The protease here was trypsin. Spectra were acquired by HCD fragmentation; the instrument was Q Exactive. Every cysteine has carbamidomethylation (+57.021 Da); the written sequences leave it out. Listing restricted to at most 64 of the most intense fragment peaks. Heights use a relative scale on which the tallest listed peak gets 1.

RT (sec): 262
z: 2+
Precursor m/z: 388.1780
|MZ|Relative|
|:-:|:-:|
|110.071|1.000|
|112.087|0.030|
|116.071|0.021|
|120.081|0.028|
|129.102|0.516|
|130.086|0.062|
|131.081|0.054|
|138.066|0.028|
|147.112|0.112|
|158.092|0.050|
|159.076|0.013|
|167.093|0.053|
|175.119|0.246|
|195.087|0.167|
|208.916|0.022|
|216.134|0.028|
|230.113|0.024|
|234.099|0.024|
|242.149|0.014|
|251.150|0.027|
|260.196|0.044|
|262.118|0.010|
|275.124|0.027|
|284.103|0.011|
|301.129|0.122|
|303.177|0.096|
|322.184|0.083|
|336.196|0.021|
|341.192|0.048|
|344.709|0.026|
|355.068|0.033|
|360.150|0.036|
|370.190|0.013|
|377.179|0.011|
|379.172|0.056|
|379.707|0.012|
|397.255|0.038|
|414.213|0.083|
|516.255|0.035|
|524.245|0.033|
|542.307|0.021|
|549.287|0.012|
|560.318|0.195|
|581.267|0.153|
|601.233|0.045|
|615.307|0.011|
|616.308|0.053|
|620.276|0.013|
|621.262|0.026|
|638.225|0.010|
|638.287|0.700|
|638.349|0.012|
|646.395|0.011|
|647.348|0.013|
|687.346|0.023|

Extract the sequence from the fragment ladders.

For precursor m/z 388.1780 and charge 2+: neutral mass 774.341 Da.

y ladder, starting at 19.018 for water plus a proton, read from the C-terminus:
y1 175.119: +156.101 = R
y3 377.179: +202.060 = a gap that may be A + M, or D + S (this step gives no order)
y4 524.245: +147.066 = F
y5 581.267: +57.022 = G
y6 638.287: +57.020 = G
Last y ion to MH+: 137.06 = H

b series (read from the N-terminus; start 1.007, a proton):
b2 195.087: +194.080 = a gap that may be G + H (this step gives no order)
b(n) 601.233: +406.146 = a gap, not read here
From the final b ion to the whole peptide (MH+ minus water): 156.11 = R

That gives HGGF{202.060}R; these steps do not settle the rest.

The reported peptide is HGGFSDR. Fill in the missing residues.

202.060: SD, 202.059 by calculation
The peptide's calculated mass is 774.341 Da.

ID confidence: 0.99
Fragment annotation:
110.071: H immonium
112.087: R-NH3 immonium
120.081: F immonium
158.092: y1-NH3
167.093: a2
175.119: y1
195.087: b2
234.099: b3-H2O
262.118: internal GGF
360.150: y3-NH3
377.179: y3
379.172: p-H2O^2
524.245: y4
581.267: y5
601.233: b6
620.276: y6-H2O
621.262: y6-NH3
638.287: y6